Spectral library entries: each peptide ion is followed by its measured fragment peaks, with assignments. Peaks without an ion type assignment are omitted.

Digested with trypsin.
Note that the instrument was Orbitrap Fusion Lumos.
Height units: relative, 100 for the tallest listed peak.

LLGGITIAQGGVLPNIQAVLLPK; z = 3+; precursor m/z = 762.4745
(1092.68 : 100) (y10)
(244.17 : 68) (y2)
(212.10 : 46) (internal-PN)
(199.18 : 35) (a2)
(546.84 : 35) (y10++)
(768.50 : 33) (y7)
(325.19 : 31) (internal-LPN)
(623.35 : 31) (internal-PNIQAV)
(849.52 : 30) (b9-H2O)
(227.18 : 27) (b2)
(524.28 : 26) (internal-PNIQA)
(981.57 : 19) (b11)
(995.63 : 18) (y9)
(453.25 : 18) (internal-PNIQ)
(640.44 : 17) (y6)
(412.26 : 16) (internal-IQAV)
(537.34 : 15) (b6-H2O)
(867.53 : 15) (b9)
(215.14 : 14) (internal-IT)
(357.25 : 14) (y3)
(650.43 : 13) (b7-H2O)
(226.16 : 12) (y2-H2O)
(881.59 : 12) (y8)
(1205.78 : 12) (y11)
(197.13 : 11) (internal-IT-H2O)
(470.33 : 11) (y4)
(668.43 : 11) (b7)
(200.10 : 11) (internal-AQ)
(228.13 : 11) (internal-NI)
(555.35 : 10) (b6)
(341.22 : 10) (b4)
(313.19 : 9) (internal-IAQ)
(963.57 : 9) (b11-H2O)
(569.40 : 9) (y5)
(243.11 : 9) (internal-QGG)
(739.48 : 9) (b8)
(242.15 : 8) (internal-IQ)
(187.15 : 8) (internal-IT-CO)
(603.39 : 7) (y11++)
(299.17 : 7) (internal-QAV)
(214.12 : 7) (internal-GGV)
(157.13 : 7) (internal-IA-CO)
(185.13 : 6) (internal-IA)
Assignment confidence: 0.99